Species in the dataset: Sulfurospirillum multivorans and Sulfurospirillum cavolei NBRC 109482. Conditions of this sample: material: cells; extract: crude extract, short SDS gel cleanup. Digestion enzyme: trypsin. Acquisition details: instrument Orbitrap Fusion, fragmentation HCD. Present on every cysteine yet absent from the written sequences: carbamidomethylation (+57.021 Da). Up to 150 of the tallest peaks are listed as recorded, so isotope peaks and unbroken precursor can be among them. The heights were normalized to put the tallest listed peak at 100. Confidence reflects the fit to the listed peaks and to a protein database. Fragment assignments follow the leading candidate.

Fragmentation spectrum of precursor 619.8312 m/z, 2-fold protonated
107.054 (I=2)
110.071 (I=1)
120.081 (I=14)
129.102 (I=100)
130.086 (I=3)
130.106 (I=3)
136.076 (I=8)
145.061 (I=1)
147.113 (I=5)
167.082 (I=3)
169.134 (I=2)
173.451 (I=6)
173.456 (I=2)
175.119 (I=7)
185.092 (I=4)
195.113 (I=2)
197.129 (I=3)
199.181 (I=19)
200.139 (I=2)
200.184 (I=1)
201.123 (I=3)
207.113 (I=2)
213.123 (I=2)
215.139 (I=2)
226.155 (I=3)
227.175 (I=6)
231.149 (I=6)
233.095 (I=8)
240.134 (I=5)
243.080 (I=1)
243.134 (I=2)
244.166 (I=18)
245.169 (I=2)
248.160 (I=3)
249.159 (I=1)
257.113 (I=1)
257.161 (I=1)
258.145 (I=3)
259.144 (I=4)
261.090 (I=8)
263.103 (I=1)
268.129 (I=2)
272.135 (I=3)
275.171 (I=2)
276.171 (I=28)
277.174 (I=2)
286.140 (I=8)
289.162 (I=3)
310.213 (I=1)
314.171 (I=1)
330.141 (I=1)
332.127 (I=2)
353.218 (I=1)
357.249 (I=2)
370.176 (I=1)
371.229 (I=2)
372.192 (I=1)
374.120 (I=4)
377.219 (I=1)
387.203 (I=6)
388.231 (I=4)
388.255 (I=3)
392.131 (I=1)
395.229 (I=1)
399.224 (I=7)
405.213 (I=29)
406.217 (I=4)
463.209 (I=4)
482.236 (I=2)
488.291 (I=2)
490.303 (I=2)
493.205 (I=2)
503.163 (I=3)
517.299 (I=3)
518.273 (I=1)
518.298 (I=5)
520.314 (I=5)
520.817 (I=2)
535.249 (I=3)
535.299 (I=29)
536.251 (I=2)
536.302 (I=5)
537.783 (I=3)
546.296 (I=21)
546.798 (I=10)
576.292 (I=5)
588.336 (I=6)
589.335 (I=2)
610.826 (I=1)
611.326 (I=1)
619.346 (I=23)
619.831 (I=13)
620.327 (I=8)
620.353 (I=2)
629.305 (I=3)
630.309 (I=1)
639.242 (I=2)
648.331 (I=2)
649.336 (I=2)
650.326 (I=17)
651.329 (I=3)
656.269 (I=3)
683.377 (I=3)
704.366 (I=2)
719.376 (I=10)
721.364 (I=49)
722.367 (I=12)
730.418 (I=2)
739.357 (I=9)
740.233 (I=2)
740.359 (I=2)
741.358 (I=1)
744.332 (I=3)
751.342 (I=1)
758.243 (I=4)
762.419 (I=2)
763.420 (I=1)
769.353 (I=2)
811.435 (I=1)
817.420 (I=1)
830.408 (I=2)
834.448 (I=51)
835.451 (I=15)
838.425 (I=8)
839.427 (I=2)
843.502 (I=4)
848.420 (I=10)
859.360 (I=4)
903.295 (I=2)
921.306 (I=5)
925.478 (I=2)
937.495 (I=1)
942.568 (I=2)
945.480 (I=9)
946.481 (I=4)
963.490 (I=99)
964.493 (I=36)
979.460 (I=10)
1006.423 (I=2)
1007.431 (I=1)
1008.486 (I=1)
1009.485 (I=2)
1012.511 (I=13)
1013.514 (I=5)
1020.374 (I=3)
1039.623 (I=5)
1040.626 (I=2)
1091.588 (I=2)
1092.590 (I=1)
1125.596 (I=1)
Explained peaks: 120.081 Imm-F | 175.119 y1 | 215.139 internal EL-28 | 240.134 internal KE-18 | 243.134 internal EL | 258.145 internal KE | 259.144 b2-17 | 263.103 internal DF | 272.135 y2-17 | 276.171 b2 | 277.174 b2 isotope | 289.162 y2 | 314.171 internal ELA | 353.218 internal KEL-18 | 371.229 internal KEL | 377.219 a3 | 387.203 b3-18 | 388.231 y3 | 405.213 b3 | 406.217 b3 isotope | 490.303 a4 | 518.273 y4-17 | 518.298 b4 | 535.299 y4 | 536.302 y4 isotope | 537.783 y9-17^2 | 546.296 y9^2 | 546.798 y9^2 isotope | 610.826 precursor-18^2 | 611.326 precursor-18^2 isotope | 619.831 precursor^2 | 620.327 precursor^2 isotope | 650.326 y5 | 651.329 y5 isotope | 704.366 b6 | 721.364 y6 | 722.367 y6 isotope | 817.420 y7-17 | 834.448 y7 | 835.451 y7 isotope | 945.480 y8-18 | 946.481 y8-18 isotope | 963.490 y8 | 964.493 y8 isotope | 1091.588 y9 | 1092.590 y9 isotope
Assignment: FKELADFVNR
Confidence in the match: uncertain, 50%
Competing matches: FKEIADFVNR - uncertain, 50%
Mass alone cannot separate the I and L versions.
Probably mixed in: EMMEMAELQK (2+), giving 147.113 y1 | 261.090 b2 | 275.171 y2 | 388.255 y3 | 392.131 b3 | 517.299 y4 | 588.336 y5 | 719.376 y6 | 848.420 y7 | 979.460 y8